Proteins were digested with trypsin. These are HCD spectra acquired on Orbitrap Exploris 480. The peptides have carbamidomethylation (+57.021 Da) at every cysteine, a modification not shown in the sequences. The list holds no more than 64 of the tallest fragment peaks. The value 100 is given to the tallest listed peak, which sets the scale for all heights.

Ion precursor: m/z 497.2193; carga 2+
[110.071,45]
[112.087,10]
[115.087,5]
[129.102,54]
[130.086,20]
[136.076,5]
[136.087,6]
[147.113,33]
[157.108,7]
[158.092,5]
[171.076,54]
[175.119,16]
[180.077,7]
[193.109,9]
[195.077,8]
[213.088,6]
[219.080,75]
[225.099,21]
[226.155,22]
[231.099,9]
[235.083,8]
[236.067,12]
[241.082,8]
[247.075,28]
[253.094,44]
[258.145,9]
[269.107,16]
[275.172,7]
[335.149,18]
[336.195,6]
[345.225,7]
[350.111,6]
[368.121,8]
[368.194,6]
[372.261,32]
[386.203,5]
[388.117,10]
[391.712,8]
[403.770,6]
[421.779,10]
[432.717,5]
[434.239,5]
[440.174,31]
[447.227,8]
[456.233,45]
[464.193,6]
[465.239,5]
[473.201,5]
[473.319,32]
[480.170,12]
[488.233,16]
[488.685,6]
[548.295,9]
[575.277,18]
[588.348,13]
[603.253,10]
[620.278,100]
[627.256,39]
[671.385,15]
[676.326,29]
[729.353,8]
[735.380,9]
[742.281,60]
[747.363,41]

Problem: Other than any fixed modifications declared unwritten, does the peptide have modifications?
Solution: The answer is no.

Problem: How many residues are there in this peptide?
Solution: The peptide is 9 residues long.

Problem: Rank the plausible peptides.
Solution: DMATGNEQK, very strong

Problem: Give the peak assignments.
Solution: [(129.102, "y1-18"), (130.086, "y1-17"), (147.113, "y1"), (219.080, "a2"), (247.075, "b2"), (258.145, "y2-17"), (275.172, "y2"), (386.203, "y3-18"), (575.277, "y5"), (676.326, "y6"), (729.353, "y7-18"), (747.363, "y7")]

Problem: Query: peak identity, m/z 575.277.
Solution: Assignment for m/z 575.277: y5, i.e. the last 5 residues (GNEQK), charge 1+.

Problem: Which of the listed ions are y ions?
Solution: y1, y2, y5, y6 and y7.

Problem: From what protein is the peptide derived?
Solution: Chaperone protein DnaK (dnaK, A0A857DFR9), residues 461 to 469.

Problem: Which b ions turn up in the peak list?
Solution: b2.